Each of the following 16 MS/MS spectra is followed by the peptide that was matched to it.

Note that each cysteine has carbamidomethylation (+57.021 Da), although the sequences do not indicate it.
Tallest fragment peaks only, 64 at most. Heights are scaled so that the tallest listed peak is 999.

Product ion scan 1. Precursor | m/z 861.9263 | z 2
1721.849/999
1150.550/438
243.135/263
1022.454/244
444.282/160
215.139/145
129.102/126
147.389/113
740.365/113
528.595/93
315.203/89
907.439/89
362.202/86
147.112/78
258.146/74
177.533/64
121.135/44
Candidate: LEESLKDDSLTESQK at M+1 (prob. 0.90)
Chemical formula: C71H120N18O31
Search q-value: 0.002
Observed mass: 1721.838 Da (M+1 peak)
Fragment assignments:
  147.112 y1
  362.202 y3
  907.439 y8
  1022.454 y9
  1150.550 y10
  740.365 y13++
  243.135 b2
  129.102 y1-H2O
  258.146 y2-NH3
  215.139 a2
  1721.849 precursor

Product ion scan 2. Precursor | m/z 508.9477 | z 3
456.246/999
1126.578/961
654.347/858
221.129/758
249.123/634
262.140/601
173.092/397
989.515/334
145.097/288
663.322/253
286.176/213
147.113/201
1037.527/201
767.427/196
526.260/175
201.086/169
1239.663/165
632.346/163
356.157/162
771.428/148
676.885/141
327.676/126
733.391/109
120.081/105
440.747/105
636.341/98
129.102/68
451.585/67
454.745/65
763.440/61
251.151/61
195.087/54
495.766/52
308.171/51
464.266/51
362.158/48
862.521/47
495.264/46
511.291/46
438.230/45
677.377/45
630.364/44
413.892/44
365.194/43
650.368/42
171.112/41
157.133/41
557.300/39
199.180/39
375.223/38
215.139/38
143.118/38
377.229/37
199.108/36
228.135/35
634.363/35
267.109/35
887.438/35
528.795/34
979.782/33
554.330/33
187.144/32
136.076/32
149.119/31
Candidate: TALIHGGLVHGLHEA (prob. 0.99)
Chemical formula: C68H109N21O19
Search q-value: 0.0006
Observed mass: 1523.821 Da
Fragment assignments:
  356.157 y3
  526.260 y5
  663.322 y6
  989.515 y10
  495.264 y10++
  1126.578 y11
  1239.663 y12
  413.892 y12+++
  676.885 y13++
  451.585 y13+++
  173.092 b2
  286.176 b3
  650.368 b7
  763.440 b8
  862.521 b9
  528.795 b11++
  201.086 y2-H2O
  632.346 b7-H2O
  145.097 a2
  228.135 int. GGL
  308.171 int. IHG
  365.194 int. IHGG
  495.766 y10++ isotope

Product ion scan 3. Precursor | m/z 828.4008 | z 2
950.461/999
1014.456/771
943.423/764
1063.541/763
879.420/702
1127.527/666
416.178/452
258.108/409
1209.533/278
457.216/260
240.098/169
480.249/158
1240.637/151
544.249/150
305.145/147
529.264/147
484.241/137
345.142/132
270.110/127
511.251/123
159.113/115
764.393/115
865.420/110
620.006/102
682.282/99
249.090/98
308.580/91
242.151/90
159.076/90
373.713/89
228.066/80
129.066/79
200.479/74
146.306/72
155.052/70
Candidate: ASEQLLAN[+0.9840]GVQSYM[+15.9949]K (prob. 0.90)
Chemical formula: C70H114N18O26S
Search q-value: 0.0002
Observed mass: 1654.787 Da
Fragment assignments:
  457.216 y3
  544.249 y4
  943.423 y8
  1014.456 y9
  1127.527 y10
  1240.637 y11
  159.076 b2
  416.178 b4
  529.264 b5
  480.249 y4-CH4SO
  764.393 y7-CH4SO
  879.420 y8-CH4SO
  950.461 y9-CH4SO
  1063.541 y10-CH4SO
  270.110 b3-H2O
  511.251 b5-H2O
  240.098 int. EQ-H2O
  242.151 int. QL
  258.108 int. EQ
  345.142 int. SEQ

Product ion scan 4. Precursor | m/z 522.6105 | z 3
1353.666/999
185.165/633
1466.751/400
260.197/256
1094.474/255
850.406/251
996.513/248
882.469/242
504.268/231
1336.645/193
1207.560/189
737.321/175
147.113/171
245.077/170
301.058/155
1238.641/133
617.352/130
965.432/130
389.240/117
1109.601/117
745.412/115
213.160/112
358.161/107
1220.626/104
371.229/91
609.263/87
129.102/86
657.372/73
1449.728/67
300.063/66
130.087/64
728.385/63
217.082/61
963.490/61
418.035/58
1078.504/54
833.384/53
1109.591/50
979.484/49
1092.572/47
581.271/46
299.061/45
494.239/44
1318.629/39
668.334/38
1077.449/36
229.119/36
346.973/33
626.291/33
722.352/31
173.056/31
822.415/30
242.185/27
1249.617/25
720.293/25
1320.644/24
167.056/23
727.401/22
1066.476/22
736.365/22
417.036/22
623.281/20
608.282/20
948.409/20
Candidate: VIDELNHQIN[+0.9840]ELK (prob. 0.99)
Chemical formula: C68H112N18O24
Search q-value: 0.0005
Observed mass: 1564.810 Da
Fragment assignments:
  147.113 y1
  260.197 y2
  389.240 y3
  504.268 y4
  617.352 y5
  745.412 y6
  882.469 y7
  996.513 y8
  1109.591 y9
  1238.641 y10
  1353.666 y11
  1466.751 y12
  213.160 b2
  129.102 y1-H2O
  130.087 y1-NH3
  242.185 y2-H2O
  371.229 y3-H2O
  727.401 y6-H2O
  728.385 y6-NH3
  979.484 y8-NH3
  1092.572 y9-NH3
  1220.626 y10-H2O
  1336.645 y11-NH3
  668.334 y11-H2O++
  1449.728 y12-NH3
  185.165 a2
  217.082 int. DE-CO
  229.119 int. ID
  245.077 int. DE
  358.161 int. IDE
  494.239 int. ELNH

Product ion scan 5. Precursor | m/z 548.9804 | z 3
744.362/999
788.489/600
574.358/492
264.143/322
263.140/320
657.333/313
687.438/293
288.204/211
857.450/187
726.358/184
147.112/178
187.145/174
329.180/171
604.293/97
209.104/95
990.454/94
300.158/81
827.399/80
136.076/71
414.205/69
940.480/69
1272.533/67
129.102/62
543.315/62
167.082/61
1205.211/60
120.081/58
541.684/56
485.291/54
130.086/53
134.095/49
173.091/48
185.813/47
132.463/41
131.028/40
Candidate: RQVTGN[+0.9840]SITITNLVK (prob. 0.95)
Chemical formula: C70H125N21O24
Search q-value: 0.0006
Taxon: Trichoplusia ni
Observed mass: 1643.919 Da
Fragment assignments:
  147.112 y1
  574.358 y5
  687.438 y6
  788.489 y7
  485.291 b4
  657.333 b6
  744.362 b7
  857.450 b8
  129.102 y1-H2O
  130.086 y1-NH3
  263.140 b5-NH3++
  726.358 b7-H2O
  940.480 b9-H2O
  543.315 precursor-NH3+++
  329.180 int. QVT

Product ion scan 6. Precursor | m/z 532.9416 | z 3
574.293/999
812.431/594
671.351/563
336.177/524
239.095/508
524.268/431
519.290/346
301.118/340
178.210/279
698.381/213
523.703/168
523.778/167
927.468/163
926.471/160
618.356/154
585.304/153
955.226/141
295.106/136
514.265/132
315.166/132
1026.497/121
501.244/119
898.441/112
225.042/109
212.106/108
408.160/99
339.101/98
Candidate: RIN[+0.9840]EALNNPPTSGGR (prob. 0.85)
Chemical formula: C65H109N23O24
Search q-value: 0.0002
Observed mass: 1595.803 Da
Fragment assignments:
  574.293 y6
  671.351 y7
  336.177 y7++
  514.265 b4
  585.304 b5
  698.381 b6
  812.431 b7
  926.471 b8
  212.106 int. NP
  927.468 b8 isotope

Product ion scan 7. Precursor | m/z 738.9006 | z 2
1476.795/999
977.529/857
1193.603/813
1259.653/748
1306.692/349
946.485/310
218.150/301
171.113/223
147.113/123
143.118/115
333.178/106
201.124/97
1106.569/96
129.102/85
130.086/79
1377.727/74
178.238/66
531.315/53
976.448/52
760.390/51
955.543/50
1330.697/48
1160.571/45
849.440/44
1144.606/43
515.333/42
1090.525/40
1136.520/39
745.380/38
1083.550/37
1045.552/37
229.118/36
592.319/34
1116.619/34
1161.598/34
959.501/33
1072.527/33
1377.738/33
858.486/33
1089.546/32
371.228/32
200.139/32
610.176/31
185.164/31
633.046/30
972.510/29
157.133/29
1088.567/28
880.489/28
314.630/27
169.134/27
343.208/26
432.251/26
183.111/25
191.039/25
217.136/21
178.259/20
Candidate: VAISEPLVDVVDAK with a sodium ion in place of a proton (+21.982 Da); the site is not settled (prob. 0.90)
Observed mass: 1475.787 Da
Fragment assignments:
  147.113 y1
  218.150 y2
  333.178 y3
  432.251 y4
  531.315 y5
  880.489 y8
  977.529 y9
  1106.569 y10
  1193.603 y11
  1306.692 y12
  1377.727 y13
  171.113 b2
  371.228 b4
  946.485 b9
  1045.552 b10
  1259.653 b12
  1330.697 b13
  129.102 y1-H2O
  130.086 y1-NH3
  200.139 y2-H2O
  201.124 y2-NH3
  1088.567 y10-H2O
  1089.546 y10-NH3
  143.118 a2
  1476.795 precursor

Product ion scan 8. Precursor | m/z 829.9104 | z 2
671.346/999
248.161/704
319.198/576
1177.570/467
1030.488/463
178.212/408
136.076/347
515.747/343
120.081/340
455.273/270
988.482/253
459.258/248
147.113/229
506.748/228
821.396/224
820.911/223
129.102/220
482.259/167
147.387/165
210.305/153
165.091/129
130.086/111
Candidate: RQAVTN[+0.9840]SGNTFYATK (prob. 0.99)
Chemical formula: C71H111N21O25
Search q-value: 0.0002
Observed mass: 1657.806 Da
Fragment assignments:
  147.113 y1
  248.161 y2
  319.198 y3
  482.259 y4
  988.482 y9
  455.273 b4
  671.346 b6
  1030.488 b10
  515.747 b10++
  1177.570 b11
  129.102 y1-H2O
  130.086 y1-NH3
  506.748 b10-H2O++
  820.911 precursor-H2O++
  821.396 precursor-NH3++
  120.081 F immonium
  136.076 Y immonium

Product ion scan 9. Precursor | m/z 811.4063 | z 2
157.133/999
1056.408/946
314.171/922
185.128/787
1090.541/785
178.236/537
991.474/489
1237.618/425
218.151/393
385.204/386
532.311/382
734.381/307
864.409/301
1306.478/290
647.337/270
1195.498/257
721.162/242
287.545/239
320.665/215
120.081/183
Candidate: AIEAFVQESN[+0.9840]SNIAK (prob. 0.95)
Chemical formula: C70H112N18O26
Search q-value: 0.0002
Taxon: Trichoplusia ni
Observed mass: 1620.798 Da
Fragment assignments:
  218.151 y2
  532.311 y5
  647.337 y6
  734.381 y7
  991.474 y9
  1090.541 y10
  1237.618 y11
  185.128 b2
  314.171 b3
  385.204 b4
  157.133 a2
  120.081 F immonium

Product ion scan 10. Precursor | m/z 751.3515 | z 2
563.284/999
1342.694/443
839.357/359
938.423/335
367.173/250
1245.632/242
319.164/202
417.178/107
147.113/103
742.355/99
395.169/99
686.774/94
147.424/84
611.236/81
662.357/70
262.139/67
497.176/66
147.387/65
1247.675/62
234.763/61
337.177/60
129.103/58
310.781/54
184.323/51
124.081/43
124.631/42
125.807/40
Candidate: AADHSEVEVPFGDK at M+1 (prob. 0.99)
Chemical formula: C65H97N17O24
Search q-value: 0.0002
Observed mass: 1500.688 Da (M+1 peak)
Fragment assignments:
  147.113 y1
  262.139 y2
  319.164 y3
  563.284 y5
  662.357 y6
  395.169 b4
  611.236 b6
  839.357 b8
  938.423 b9
  129.103 y1-H2O
  367.173 a4
  417.178 int. PFGD

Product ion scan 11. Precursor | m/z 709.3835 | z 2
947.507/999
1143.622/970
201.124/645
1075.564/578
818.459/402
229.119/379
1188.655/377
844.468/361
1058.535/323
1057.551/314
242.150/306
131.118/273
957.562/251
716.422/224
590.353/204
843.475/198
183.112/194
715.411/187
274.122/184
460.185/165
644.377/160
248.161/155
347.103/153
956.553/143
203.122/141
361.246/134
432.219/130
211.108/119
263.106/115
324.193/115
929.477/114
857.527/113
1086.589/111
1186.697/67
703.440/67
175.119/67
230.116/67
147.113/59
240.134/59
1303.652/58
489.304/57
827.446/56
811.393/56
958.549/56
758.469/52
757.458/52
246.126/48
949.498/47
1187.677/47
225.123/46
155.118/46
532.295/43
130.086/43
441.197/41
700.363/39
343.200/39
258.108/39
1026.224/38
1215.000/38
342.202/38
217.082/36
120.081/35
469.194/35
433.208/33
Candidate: EVLQEDLTQLTK at M+1 (prob. 0.99)
Chemical formula: C61H105N15O23
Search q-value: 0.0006
Observed mass: 1416.752 Da (M+1 peak)
Fragment assignments:
  147.113 y1
  248.161 y2
  361.246 y3
  489.304 y4
  590.353 y5
  703.440 y6
  818.459 y7
  947.507 y8
  1075.564 y9
  1188.655 y10
  229.119 b2
  342.202 b3
  130.086 y1-NH3
  1057.551 y9-H2O
  1058.535 y9-NH3
  211.108 b2-H2O
  324.193 b3-H2O
  201.124 a2
  230.116 int. TQ
  242.150 int. LQ
  258.108 int. QE
  343.200 int. LTQ

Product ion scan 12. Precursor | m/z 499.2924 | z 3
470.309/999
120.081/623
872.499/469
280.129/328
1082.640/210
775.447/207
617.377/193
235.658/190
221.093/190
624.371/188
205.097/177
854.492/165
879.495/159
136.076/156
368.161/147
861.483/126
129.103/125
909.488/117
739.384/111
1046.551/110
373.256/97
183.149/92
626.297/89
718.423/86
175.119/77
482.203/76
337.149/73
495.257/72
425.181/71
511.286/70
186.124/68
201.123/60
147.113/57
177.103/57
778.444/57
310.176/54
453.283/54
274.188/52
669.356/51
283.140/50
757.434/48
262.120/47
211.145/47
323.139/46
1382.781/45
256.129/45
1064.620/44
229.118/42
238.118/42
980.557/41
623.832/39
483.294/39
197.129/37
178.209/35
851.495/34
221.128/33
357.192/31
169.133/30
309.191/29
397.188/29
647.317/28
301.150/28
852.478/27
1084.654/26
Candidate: LN[+0.9840]GKPIPGTFPVVR (prob. 0.98)
Chemical formula: C70H114N18O18
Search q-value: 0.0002
Observed mass: 1494.855 Da
Fragment assignments:
  175.119 y1
  274.188 y2
  373.256 y3
  470.309 y4
  235.658 y4++
  617.377 y5
  309.191 y5++
  718.423 y6
  775.447 y7
  872.499 y8
  1082.640 y10
  1382.781 y13
  229.118 b2
  511.286 b5
  624.371 b6
  778.444 b8
  879.495 b9
  453.283 y4-NH3
  757.434 y7-H2O
  854.492 y8-H2O
  1064.620 y10-H2O
  861.483 b9-H2O
  201.123 a2
  483.294 a5
  851.495 a9
  169.133 int. PV-CO
  183.149 int. PI-CO
  186.124 int. GK
  197.129 int. PV
  211.145 int. PI
  238.118 int. PGT-H2O
  256.129 int. PGT
  301.150 int. N[+0.9840]GK
  120.081 F immonium

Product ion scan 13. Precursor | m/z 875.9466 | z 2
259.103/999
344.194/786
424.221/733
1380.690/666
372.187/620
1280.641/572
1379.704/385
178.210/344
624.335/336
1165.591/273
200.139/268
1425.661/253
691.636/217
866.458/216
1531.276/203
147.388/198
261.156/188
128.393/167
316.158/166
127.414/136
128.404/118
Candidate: GSNIVN[+0.9840]GLEEITVYNK (prob. 0.90)
Chemical formula: C76H123N19O28
Taxon: Trichoplusia ni
Observed mass: 1749.879 Da
Fragment assignments:
  261.156 y2
  424.221 y3
  624.335 y5
  866.458 y7
  1280.641 y11
  1379.704 y12
  259.103 b3
  372.187 b4
  344.194 a4

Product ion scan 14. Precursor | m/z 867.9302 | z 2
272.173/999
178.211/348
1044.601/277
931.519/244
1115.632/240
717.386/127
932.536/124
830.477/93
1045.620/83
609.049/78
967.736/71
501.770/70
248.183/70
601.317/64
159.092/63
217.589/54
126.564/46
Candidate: EMGDWALTLSNELVR at M+1 (prob. 0.90)
Chemical formula: C75H120N20O25S
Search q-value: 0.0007
Taxon: Trichoplusia ni
Observed mass: 1733.846 Da (M+1 peak)
Fragment assignments:
  717.386 y6
  830.477 y7
  931.519 y8
  1044.601 y9
  1115.632 y10
  159.092 W immonium

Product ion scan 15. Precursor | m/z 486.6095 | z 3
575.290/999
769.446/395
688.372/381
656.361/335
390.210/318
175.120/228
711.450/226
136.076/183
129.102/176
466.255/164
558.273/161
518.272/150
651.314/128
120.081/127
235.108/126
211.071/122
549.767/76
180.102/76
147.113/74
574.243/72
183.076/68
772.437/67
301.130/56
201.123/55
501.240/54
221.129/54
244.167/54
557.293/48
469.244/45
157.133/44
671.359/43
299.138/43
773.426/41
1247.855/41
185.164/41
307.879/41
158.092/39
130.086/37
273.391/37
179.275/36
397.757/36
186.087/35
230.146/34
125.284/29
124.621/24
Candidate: AKLEDVILGQGSAR at M+1 (prob. 0.98)
Chemical formula: C62H109N19O21
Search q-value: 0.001
Observed mass: 1456.807 Da (M+1 peak)
Fragment assignments:
  175.120 y1
  390.210 y4
  518.272 y5
  575.290 y6
  688.372 y7
  557.293 b5
  656.361 b6
  769.446 b7
  158.092 y1-NH3
  501.240 y5-NH3
  186.087 int. GQ

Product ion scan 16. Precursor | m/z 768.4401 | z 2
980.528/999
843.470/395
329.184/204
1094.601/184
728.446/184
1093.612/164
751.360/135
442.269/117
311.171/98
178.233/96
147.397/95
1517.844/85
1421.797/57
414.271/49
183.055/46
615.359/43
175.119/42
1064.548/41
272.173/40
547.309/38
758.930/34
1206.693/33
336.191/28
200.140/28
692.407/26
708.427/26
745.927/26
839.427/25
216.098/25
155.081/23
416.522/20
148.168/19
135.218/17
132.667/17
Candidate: LTNLLHDIQSKPR at M+1 (prob. 0.99)
Chemical formula: C67H115N21O20
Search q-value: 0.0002
Taxon: Trichoplusia ni
Observed mass: 1534.866 Da (M+1 peak)
Fragment assignments:
  175.119 y1
  272.173 y2
  615.359 y5
  728.446 y6
  843.470 y7
  980.528 y8
  1093.612 y9
  547.309 y9++
  1206.693 y10
  1421.797 y12
  329.184 b3
  442.269 b4
  692.407 b6
  311.171 b3-H2O
  414.271 a4
  758.930 precursor-H2O++
  216.098 int. TN

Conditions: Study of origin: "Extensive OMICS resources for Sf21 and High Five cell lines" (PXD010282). The study covers Spodoptera frugiperda and Trichoplusia ni. Proteins were subjected to digestion with trypsin. The software merged each recognised isotope cluster into one peak at charge 1.